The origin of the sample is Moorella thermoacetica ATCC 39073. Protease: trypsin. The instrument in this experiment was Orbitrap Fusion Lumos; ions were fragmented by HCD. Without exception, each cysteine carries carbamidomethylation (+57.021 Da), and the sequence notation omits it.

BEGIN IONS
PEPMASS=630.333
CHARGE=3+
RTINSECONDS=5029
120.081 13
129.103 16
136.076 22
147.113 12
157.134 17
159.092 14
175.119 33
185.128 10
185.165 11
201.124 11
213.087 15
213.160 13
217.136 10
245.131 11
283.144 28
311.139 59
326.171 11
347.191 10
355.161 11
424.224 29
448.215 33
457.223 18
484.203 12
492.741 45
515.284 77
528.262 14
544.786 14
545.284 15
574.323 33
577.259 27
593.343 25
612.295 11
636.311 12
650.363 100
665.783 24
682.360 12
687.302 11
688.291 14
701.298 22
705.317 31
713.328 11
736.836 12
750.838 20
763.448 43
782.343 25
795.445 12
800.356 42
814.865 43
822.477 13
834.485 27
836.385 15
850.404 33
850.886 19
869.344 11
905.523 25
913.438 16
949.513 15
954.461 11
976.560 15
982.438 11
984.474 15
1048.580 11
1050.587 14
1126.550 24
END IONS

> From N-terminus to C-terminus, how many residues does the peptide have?
18 residues in total.

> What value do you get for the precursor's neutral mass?
Applying (m/z − 1.00728) × 3 yields 1887.977 Da.

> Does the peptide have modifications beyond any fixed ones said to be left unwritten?
No, there is none to report.

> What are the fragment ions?
* 650.363 = y6
* 492.741 = b9(2+)
* 763.448 = y7
* 800.356 = b7
* 448.215 = b8-H2O(2+)
* 175.119 = y1
* 834.485 = y8
* 905.523 = y9
* 782.343 = b7-H2O
* 593.343 = y5
* 1126.550 = b11
* 136.076 = immonium Y
* 457.223 = b8(2+)
* 913.438 = b8
* 976.560 = y10
* 984.474 = b9
* 528.262 = b10(2+)
* 713.328 = b6

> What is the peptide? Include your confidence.
  QRPDTDSIAAAIGYAALR | 99%